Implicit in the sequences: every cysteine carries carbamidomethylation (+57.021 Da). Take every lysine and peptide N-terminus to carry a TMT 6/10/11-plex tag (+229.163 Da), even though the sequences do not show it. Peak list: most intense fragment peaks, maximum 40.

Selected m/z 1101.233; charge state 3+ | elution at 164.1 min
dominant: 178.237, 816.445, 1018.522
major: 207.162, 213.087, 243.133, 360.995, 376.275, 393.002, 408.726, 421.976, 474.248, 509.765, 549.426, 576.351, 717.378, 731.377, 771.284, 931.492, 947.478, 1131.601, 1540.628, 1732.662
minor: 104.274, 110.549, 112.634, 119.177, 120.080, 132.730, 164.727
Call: MGVEAVMALLEGTPDTPACVVSLSGNQAVR - 60%
Measured neutral mass: 3300.677 Da
Explained peaks:
b5+ 717.378
y7+ 731.377
b6+ 816.445
y9+ 931.492
b7+ 947.478
b8+ 1018.522
b9+ 1131.601

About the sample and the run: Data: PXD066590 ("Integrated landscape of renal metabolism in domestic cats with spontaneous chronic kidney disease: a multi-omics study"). Species of origin: Felis catus. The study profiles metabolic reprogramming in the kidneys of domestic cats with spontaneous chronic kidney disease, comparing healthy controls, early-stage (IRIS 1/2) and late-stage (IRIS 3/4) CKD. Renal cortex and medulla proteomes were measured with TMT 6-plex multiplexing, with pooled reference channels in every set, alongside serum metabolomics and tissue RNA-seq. Conditions of this sample: material: kidney cortex. Enzymatic digestion was performed using trypsin. Spectrometer: Orbitrap Fusion Lumos.